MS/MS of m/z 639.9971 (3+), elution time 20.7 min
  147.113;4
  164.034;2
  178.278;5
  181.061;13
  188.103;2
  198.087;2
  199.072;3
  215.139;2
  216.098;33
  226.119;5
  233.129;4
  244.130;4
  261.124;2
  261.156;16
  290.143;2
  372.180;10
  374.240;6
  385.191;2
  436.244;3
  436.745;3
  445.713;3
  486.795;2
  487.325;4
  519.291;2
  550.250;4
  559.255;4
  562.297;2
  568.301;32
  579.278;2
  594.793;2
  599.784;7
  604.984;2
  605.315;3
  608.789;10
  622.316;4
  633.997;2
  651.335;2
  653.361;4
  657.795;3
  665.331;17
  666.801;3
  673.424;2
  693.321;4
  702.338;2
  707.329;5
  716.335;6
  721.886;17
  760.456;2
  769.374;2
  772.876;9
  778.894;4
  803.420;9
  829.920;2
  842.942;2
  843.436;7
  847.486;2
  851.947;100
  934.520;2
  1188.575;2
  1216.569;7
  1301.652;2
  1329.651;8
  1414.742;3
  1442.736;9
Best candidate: SQPYHRSQSSSSVLINK, high
Calculated mass: 1916.9704 Da; Precursor mass error: -0.5 ppm; Bonds covered: 14 of 16; Taxon: Homo sapiens; Neutral mass: 1916.969 Da; Stretches of unproven order: S1-Q2, S7-Q8
Peak assignments:
mz,ion
147.113,y1
188.103,a2
198.087,b2-H2O
199.072,b2-NH3
216.098,b2
226.119,int(QP)
233.129,int(PY-CO)
244.130,y2-NH3
261.124,int(PY)
261.156,y2
374.240,y3
385.191,b6²⁺
487.325,y4
568.301,y15³⁺
633.997,prec-H2O³⁺
653.361,y12²⁺
657.795,b12-H2O²⁺
666.801,b12²⁺
673.424,y6
707.329,b13-H2O²⁺
716.335,b13²⁺
721.886,y13²⁺
760.456,y7
769.374,b6
772.876,b14²⁺
803.420,y14²⁺
842.942,y15-H2O²⁺
843.436,y15-NH3²⁺
847.486,y8
851.947,y15²⁺
934.520,y9

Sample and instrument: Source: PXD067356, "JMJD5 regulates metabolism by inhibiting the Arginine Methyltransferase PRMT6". The study's record names Homo sapiens and Mus musculus. Conditions of this sample: genotype: JMJD5 wild type. Cleavage enzyme: trypsin. Run on Orbitrap Fusion Lumos, fragmented with HCD.